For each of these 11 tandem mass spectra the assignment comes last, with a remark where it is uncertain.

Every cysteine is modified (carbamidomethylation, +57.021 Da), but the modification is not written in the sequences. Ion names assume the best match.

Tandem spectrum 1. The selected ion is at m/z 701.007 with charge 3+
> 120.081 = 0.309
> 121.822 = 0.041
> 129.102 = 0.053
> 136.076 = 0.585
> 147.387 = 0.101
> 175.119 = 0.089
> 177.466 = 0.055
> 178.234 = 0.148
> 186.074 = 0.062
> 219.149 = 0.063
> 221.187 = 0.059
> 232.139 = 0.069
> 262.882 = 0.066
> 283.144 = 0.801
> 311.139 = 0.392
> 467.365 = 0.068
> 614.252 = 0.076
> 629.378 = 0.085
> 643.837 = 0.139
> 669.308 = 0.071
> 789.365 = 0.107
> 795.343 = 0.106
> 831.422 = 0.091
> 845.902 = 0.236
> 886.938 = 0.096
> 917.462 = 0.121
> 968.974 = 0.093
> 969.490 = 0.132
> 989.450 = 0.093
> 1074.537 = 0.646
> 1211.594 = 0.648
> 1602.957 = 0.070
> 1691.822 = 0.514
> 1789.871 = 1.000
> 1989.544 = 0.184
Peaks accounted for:
imm. F 120.081
imm. Y 136.076
y1 175.119
a2 283.144
b2 311.139
y5 629.378
y13^2 789.365
y14^2 845.902
y16^2 968.974
y9 1074.537
y10 1211.594
y15 1789.871
Suggested sequence: YFVIN(+0.98)NHHGWSDLNVQR picked at isotope +1
How sure: uncertain
Lower-ranked matches: YFVINN(+0.98)HHGWSDLNVQR picked at isotope +1 [outside chance]

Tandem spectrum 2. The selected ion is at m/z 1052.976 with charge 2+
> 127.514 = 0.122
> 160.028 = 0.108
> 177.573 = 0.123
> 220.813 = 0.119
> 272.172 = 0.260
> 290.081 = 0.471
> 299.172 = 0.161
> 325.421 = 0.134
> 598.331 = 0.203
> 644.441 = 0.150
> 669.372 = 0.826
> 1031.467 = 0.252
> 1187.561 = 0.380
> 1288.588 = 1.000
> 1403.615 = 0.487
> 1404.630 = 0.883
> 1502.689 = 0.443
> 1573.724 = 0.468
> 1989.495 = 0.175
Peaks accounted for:
y2 272.172
b2 290.081
internal QAV 299.172
y5 598.331
y6 669.372
y9 1031.467
y11 1187.561
y12 1288.588
y13 1403.615
y13 isotope 1404.630
y14 1502.689
y15 1573.724
Suggested sequence: ECLQAVDTGVSCDAPQTPR picked at isotope +1
How sure: secure
Chemical formula: C84H138N26O33S2
Protein match: Hemolin (LOC113507179, A0A7E5WY89)

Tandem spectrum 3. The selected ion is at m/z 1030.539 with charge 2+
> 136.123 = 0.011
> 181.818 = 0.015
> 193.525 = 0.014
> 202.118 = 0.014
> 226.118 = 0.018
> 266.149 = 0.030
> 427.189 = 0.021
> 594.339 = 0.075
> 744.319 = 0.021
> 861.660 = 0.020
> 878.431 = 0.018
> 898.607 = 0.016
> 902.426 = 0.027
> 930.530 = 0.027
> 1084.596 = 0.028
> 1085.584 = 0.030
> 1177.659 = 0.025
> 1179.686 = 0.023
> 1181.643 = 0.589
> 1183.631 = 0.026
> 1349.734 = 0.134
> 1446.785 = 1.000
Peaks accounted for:
internal AGP 226.118
internal PAP 266.149
b6-H2O 427.189
y6 594.339
b11 878.431
y10 930.530
y12 1084.596
y13 1181.643
y15 1349.734
y16 1446.785
Suggested sequence: STGAAGPAPPAPPGPAPAPPGPAR picked at isotope +1
How sure: probable
Chemical formula: C92H143N27O27
Protein match: UBX domain-containing protein 4 (LOC113504322, A0A7E5WNQ9)

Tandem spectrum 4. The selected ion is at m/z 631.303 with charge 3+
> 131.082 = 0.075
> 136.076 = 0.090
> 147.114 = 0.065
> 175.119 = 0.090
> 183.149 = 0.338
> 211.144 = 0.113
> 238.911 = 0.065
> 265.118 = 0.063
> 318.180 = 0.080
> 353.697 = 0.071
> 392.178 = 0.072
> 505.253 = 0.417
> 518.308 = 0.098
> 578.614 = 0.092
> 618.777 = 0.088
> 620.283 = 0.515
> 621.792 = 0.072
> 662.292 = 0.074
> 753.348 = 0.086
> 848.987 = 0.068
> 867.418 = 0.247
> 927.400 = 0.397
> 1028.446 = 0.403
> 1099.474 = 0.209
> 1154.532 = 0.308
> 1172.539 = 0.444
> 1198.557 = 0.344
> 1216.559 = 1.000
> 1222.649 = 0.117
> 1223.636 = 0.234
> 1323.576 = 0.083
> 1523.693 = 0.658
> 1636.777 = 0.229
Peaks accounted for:
a2 131.082
imm. Y 136.076
y1 175.119
internal PL-CO 183.149
internal PL 211.144
y6^2 392.178
y4 505.253
y16^3 578.614
y11^2 618.777
y5 620.283
y12^2 662.292
y14-H2O^2 753.348
y16^2 867.418
y8 927.400
y9 1028.446
y10 1099.474
y12 1323.576
y14 1523.693
y15 1636.777
Suggested sequence: ASPLTVSHATGSYN(+0.98)GSWR
How sure: secure
Chemical formula: C82H122N24O28
Protein match: non-specific serine/threonine protein kinase (LOC113507599, A0A7E5WZD4)

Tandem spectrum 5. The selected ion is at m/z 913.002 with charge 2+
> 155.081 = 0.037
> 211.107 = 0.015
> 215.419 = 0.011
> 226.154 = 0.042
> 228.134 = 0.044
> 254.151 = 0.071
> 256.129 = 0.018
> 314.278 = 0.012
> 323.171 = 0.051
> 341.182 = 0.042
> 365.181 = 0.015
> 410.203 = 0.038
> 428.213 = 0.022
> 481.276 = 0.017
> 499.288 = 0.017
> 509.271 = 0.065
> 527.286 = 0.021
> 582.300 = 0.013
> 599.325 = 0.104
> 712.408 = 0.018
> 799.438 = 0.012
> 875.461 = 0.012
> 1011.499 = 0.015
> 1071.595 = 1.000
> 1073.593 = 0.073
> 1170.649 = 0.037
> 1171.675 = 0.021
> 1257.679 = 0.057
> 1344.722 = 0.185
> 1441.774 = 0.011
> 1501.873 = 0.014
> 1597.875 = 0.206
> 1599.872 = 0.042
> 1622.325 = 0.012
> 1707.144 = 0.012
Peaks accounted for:
internal PG 155.081
b2-NH3 211.107
b2 228.134
internal PGV 254.151
internal PGVS 341.182
b4-NH3 365.181
internal PGVSS 428.213
b5 481.276
y6-NH3 582.300
y6 599.325
y7 712.408
y16^2 799.438
y8 875.461
y10 1071.595
y11 1170.649
y12 1257.679
y13 1344.722
y16 1597.875
Suggested sequence: VQPGVSSVPVYLPGAAQR
How sure: probable
Chemical formula: C82H133N23O24

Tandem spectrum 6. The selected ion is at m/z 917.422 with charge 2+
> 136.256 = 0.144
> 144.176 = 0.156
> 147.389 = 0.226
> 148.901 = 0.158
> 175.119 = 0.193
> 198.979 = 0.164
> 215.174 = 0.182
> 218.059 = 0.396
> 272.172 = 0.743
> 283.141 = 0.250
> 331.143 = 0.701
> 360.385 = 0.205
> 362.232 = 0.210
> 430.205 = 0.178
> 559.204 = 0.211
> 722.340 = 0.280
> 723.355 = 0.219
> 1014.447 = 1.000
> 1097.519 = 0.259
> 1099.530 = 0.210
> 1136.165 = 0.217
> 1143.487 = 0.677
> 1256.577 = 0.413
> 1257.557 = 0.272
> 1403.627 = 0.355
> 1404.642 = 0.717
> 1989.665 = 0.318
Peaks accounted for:
y1 175.119
b2 218.059
b3 331.143
b4 430.205
y6 722.340
y8 1014.447
y9 1143.487
y10 1256.577
y11 1403.627
y11 isotope 1404.642
Suggested sequence: GCIVFLEYEPASYER picked at isotope +1
How sure: probable
Chemical formula: C83H121N19O26S
Protein match: Aminopeptidase W07G4.4 (LOC113506144, A0A7E5WVD4)

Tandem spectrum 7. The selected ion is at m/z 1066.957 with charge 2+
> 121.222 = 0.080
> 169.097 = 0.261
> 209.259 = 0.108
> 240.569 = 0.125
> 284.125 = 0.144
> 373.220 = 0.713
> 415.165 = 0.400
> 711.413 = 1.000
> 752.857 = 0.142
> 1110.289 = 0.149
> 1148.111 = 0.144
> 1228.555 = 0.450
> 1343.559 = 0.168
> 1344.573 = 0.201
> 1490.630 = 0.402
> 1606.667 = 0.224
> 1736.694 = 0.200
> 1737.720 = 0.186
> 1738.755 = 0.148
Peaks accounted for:
internal PA 169.097
internal DPA 284.125
y3 373.220
internal DPAM 415.165
y7 711.413
y12 1228.555
y13 1343.559
y13 isotope 1344.573
y14 1490.630
y16 1736.694
Suggested sequence: IDPAMDFDGDDDN(+0.98)GPALPTR
How sure: probable
Chemical formula: C89H133N23O36S

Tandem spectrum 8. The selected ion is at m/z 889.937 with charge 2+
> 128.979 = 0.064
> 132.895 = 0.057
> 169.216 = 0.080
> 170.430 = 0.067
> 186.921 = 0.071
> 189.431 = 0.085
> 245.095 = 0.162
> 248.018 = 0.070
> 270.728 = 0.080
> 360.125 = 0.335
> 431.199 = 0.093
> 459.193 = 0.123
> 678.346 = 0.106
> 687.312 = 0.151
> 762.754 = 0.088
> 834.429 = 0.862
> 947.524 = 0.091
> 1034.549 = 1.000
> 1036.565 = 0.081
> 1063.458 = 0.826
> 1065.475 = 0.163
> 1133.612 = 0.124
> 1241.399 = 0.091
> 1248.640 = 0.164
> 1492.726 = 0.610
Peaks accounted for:
internal PM(+15.99) 245.095
internal DVPM(+15.99) 459.193
y6 678.346
y8 834.429
y10 1034.549
y11 1133.612
y12 1248.640
y14 1492.726
Suggested sequence: ADVPM(+15.99)DVSIGVSESSLR picked at isotope +1
How sure: favoured
Lower-ranked matches: ADVP(+15.99)MDVSIGVSESSLR picked at isotope +1 [outside chance]
Localization is not certain.
Protein match: Bromodomain-containing protein 3-like isoform X1 (LOC113492571, A0A7E5VCA0)

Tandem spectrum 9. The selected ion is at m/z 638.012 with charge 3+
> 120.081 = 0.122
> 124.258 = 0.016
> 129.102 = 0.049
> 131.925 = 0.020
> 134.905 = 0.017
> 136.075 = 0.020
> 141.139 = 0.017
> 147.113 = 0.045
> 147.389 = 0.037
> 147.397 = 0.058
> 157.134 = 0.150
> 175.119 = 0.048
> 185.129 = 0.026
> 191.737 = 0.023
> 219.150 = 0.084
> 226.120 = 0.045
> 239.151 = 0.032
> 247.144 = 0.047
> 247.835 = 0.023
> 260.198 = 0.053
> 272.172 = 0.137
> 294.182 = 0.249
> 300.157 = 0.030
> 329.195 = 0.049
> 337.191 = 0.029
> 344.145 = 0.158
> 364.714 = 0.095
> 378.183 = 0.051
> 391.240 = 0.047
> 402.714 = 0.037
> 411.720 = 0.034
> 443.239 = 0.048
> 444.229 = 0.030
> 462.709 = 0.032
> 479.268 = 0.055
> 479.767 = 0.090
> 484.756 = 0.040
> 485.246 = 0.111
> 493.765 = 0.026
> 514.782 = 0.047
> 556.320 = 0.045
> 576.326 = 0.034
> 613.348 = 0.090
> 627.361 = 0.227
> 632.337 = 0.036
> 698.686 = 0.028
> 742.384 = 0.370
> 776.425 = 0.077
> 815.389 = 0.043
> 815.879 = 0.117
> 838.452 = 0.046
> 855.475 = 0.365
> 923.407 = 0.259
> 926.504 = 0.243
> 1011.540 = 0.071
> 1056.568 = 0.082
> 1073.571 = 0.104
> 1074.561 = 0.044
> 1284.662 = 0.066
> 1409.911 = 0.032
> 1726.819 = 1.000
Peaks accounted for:
b2-NH3^2 120.081
y1 175.119
b2-NH3 239.151
internal ALD 300.157
y3 329.195
y4 443.239
b8-NH3^2 484.756
b4 485.246
y5 556.320
b10-H2O^2 576.326
b5 613.348
y6 627.361
y7 742.384
b7 838.452
y8 855.475
y9 926.504
b9 1056.568
y10 1073.571
b11 1284.662
Suggested sequence: VRNDKPQFALDALNPGR picked at isotope +1
How sure: secure
Chemical formula: C83H135N27O25
Protein match: Nephrin-like (LOC113492457, A0A7E5VBP1)

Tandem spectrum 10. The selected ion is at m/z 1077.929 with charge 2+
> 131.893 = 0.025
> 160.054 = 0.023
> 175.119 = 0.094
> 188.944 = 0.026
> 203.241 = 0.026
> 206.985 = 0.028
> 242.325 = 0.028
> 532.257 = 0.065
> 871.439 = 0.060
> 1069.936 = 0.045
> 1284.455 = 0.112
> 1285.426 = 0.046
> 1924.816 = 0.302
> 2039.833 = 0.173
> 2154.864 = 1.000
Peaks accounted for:
y1 175.119
y4 532.257
y7 871.439
y16 1924.816
y17 2039.833
p 2154.864
Suggested sequence: DDGSFYEFGEDIPEMPER and a sodium ion in place of a proton (+21.982 Da), position not fixed by the fragments
How sure: uncertain

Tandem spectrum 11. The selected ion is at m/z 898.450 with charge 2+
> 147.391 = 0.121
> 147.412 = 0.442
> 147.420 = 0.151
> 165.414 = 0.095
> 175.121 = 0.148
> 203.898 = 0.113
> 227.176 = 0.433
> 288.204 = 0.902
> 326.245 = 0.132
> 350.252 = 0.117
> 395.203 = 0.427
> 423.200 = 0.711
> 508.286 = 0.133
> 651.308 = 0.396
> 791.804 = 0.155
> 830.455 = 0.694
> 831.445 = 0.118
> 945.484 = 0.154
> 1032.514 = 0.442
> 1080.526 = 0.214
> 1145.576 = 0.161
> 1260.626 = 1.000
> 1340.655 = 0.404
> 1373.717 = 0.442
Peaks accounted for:
y1 175.121
y2 288.204
a4 395.203
b4 423.200
b6 651.308
y7 830.455
y8 945.484
y9 1032.514
y11 1260.626
y12 1373.717
Suggested sequence: VADHIDISN(+0.98)GLAWDLR
How sure: secure
Chemical formula: C79H122N22O26
Protein match: Regucalcin (LOC113500261, A0A7E5W7X7)

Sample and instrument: Organisms in this study: Spodoptera frugiperda and Trichoplusia ni. The sample was digested using trypsin. The software merged each recognised isotope cluster into one peak at charge 1.